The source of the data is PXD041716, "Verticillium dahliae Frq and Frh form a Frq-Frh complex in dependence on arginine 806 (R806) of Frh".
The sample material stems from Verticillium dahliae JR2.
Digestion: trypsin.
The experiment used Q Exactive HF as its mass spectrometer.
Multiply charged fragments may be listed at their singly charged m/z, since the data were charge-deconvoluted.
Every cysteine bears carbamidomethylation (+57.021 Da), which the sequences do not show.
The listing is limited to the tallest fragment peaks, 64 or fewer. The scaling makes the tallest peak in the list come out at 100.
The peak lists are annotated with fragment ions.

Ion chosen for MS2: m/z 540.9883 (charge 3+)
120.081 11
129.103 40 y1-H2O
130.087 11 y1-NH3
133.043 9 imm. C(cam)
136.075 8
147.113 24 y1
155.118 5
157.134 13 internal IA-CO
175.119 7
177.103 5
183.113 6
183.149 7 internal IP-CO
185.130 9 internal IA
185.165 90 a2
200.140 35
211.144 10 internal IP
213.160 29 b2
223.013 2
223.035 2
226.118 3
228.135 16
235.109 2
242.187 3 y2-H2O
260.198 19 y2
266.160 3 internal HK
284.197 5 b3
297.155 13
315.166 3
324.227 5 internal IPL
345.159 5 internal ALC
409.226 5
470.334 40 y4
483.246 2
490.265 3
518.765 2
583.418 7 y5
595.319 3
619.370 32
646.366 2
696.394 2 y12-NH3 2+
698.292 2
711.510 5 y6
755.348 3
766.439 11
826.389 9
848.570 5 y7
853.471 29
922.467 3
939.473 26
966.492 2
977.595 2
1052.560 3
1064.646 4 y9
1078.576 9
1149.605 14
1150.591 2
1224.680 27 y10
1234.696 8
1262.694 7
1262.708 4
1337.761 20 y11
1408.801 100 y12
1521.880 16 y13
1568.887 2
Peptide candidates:
#1 VIALCSEHKIPLIK, probability 0.99
PTMs: only the fixed ones; Calculated mass: 1619.9433 Da; Precursor mass error: -0.1 ppm; Explained intensity: 63%; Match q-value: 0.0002; Protein: 40S ribosomal protein S12 (BJF96_g9969, A0A2J8D1Z1); Organism: Verticillium dahliae